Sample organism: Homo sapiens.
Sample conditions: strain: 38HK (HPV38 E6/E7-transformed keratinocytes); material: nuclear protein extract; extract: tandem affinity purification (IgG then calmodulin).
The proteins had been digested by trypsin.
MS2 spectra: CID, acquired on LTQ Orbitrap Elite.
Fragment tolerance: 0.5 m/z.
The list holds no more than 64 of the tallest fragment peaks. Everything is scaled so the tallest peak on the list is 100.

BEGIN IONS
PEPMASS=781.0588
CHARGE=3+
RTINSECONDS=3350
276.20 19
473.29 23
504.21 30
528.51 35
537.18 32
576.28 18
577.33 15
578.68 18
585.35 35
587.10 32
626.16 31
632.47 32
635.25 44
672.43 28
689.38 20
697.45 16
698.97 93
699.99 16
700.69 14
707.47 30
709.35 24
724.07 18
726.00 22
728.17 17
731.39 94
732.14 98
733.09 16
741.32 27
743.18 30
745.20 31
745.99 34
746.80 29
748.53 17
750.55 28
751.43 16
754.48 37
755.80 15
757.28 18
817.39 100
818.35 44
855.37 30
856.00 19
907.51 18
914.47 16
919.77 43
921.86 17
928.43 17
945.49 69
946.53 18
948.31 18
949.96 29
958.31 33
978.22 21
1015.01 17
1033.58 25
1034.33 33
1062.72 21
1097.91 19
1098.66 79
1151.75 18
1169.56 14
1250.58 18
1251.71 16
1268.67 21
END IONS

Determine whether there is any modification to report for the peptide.
No, none to report.

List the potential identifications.
EALLAQREEEVQQGQQDLEK (prob. 0.99)

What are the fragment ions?
y2 276.20, y8^2+ 473.29, y4 504.21, b10-H2O^2+ 576.28, b10^2+ 585.35, y10^2+ 587.10, y5 632.47, b11^2+ 635.25, b12^2+ 698.97, y7 817.39, y7 13C 818.35, b15^2+ 855.37, b16^2+ 919.77, y8-NH3 928.43, y8 945.49, y8 13C 946.53, y16^2+ 958.31, b18^2+ 1033.58, b10 1169.56, b11-H2O 1250.58, b11-H2O 13C 1251.71, b11 1268.67

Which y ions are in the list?
y2, y4, y5, y7, y8, y10 and y16.

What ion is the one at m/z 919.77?
m/z 919.77 corresponds to b16^2+, i.e. the first 16 residues (EALLAQREEEVQQGQQ), charge 2+.